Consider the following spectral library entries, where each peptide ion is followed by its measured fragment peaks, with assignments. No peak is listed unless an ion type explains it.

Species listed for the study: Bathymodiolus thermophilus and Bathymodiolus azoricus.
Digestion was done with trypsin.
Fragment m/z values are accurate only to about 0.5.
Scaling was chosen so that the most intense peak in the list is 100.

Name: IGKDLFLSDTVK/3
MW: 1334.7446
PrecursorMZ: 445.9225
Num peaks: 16
299.31 4 b3
331.75 23 y6^2
337.84 27 b6^2
394.33 26 b7^2
405.22 9 y7^2
462.35 10 y4
527.26 8 b5
549.33 100 y5
550.32 14 y5 M+1
603.00 8 y11-H2O^2
612.08 76 y11^2
662.38 46 y6
663.40 16 y6 M+1
674.39 42 b6
675.46 9 b6 M+1
787.54 4 b7
Reliability: 0.99

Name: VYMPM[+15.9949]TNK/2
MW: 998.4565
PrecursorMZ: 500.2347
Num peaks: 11
235.13 23 a2
263.09 39 b2
362.30 3 y3
369.32 15 y6^2
394.06 13 b3
491.59 35 p-H2O^2
606.34 81 y5
607.25 6 y5 M+1
737.29 100 y6
738.41 12 y6 M+1
900.39 3 y7
Reliability: 0.98

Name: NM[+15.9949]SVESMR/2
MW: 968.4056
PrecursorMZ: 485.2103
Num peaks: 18
175.18 7 y1
245.04 6 b2-NH3
262.12 46 b2
331.25 4 b3-H2O
349.30 5 b3
393.23 28 y3
428.26 14 y7^2
430.13 15 b4-H2O
448.31 5 b4
476.40 92 p-H2O^2
522.40 38 y4
523.46 6 y4 M+1
577.28 9 b5
621.30 24 y5
622.32 6 y5 M+1
690.44 6 y6-H2O
708.38 100 y6
709.51 20 y6 M+1
Reliability: 0.99

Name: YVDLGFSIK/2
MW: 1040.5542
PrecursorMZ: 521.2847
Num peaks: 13
235.14 27 a2
263.15 18 b2
276.29 2 y5^2
347.35 4 y3
378.26 7 b3
463.33 4 a4
494.48 3 y4
512.53 14 p-H2O^2
551.46 21 y5
664.57 10 y6
695.25 3 b6
779.42 100 y7
780.53 10 y7 M+1
Reliability: 0.99